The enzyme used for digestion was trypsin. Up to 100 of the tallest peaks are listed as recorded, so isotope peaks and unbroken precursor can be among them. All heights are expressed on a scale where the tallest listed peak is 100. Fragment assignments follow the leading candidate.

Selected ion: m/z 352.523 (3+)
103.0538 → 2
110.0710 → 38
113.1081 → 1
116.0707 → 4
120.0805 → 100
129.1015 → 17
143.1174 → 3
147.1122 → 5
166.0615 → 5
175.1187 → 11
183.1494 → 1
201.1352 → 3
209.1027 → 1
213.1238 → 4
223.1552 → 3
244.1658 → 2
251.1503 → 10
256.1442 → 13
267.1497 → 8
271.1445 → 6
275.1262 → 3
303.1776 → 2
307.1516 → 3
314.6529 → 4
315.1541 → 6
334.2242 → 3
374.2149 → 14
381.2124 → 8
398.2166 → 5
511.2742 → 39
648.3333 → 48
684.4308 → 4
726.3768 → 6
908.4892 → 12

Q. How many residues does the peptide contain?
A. Length: 8 residues.

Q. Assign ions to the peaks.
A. 110.0710 is imm H, 120.0805 is imm F, 175.1187 is y1, 209.1027 is internal HA, 223.1552 is internal LH-CO, 251.1503 is internal LH, 256.1442 is y4²⁺, 267.1497 is a2, 275.1262 is internal HH, 303.1776 is y2, 374.2149 is y3, 381.2124 is y6²⁺, 398.2166 is internal FLH, 511.2742 is y4, 648.3333 is y5, 908.4892 is y7

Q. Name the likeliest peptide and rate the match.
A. FFLHHAQR
How sure: very high, 99%